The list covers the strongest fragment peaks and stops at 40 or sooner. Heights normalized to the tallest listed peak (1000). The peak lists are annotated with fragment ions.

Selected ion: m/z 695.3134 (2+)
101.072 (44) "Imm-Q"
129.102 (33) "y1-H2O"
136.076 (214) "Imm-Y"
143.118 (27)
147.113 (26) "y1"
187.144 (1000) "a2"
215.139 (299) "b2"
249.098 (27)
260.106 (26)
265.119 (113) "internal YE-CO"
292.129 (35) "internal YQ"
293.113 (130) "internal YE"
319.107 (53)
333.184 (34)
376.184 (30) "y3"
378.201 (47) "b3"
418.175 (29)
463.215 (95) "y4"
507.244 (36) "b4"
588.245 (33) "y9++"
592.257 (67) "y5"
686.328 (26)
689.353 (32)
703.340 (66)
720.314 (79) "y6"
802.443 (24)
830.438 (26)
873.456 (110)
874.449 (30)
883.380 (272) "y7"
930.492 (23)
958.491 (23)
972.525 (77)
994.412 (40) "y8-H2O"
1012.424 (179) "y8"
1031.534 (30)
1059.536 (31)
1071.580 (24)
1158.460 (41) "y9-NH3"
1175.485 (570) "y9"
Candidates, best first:
1. TIYEYQESNDK 99%
Chemical formula: C60H88N14O24; Calculated monoisotopic mass: 1388.6096 Da; Matched intensity: 83%; Backbone bonds with an ion: 8 of 10; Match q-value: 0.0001; Protein: 5'-3' exoribonuclease 1 (XRN1, P22147); Position in protein: 814-824; Measured neutral mass: 1388.612 Da; Residues the ladder does not order: T1-I2, N9-D10

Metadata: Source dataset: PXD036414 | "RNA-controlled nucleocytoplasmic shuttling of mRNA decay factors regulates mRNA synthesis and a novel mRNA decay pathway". The sample analysed here came from Saccharomyces cerevisiae. The study asks how nucleocytoplasmic shuttling of the yeast mRNA decay factor Xrn1, imported by the karyopherin Kap120 through two nuclear localization sequences, controls mRNA synthesis and decay. Proteomics runs profile the interactome of FLAG-tagged Xrn1 purified from yeast. Experimental condition: treatment: anti-FLAG pull-down (bait Xrn1-FLAG); extract: SDS-PAGE in-gel tryptic digest. The proteins underwent trypsin digestion. Instrument: Q Exactive; fragmentation: HCD.